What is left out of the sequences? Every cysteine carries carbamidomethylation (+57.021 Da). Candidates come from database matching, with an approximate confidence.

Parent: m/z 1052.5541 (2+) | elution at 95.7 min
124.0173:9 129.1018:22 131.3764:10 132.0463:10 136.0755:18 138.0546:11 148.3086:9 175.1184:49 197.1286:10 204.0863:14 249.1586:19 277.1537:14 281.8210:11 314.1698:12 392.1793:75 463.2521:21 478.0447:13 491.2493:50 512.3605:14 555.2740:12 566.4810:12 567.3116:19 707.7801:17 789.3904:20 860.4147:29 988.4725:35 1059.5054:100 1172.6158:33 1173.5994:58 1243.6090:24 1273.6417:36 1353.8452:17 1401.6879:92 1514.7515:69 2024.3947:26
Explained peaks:
ion	m/z
y1	175.1184
y7	789.3904
y8	860.4147
y9	988.4725
y10	1059.5054
y11	1172.6158
y12	1273.6417
y13	1401.6879
b2	277.1537
b3	392.1793
b4	491.2493
a2	249.1586
a4	463.2521
internal DVV	314.1698
imm Y	136.0755
Proposed sequence: YLDVVLQTLAQASQANVDR - 99%
Elemental formula: C91H150N26O31; Theoretical neutral mass: 2103.0960 Da; Matched intensity: 61%; Bond coverage: 11 of 18; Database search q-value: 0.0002; Source protein: Importin subunit beta-1 isoform X1 (LOC410447, A0A7M7GQZ3); Location: 738-756; Observed mass: 2103.094 Da; Residues the ladder does not order: Y1-L2, V5-L6, S13-D18

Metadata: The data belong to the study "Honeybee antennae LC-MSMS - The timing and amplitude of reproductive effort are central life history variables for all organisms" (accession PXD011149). The analysed material came from Apis mellifera. For digestion, trypsin was used. The experiment used Q Exactive as its mass spectrometer.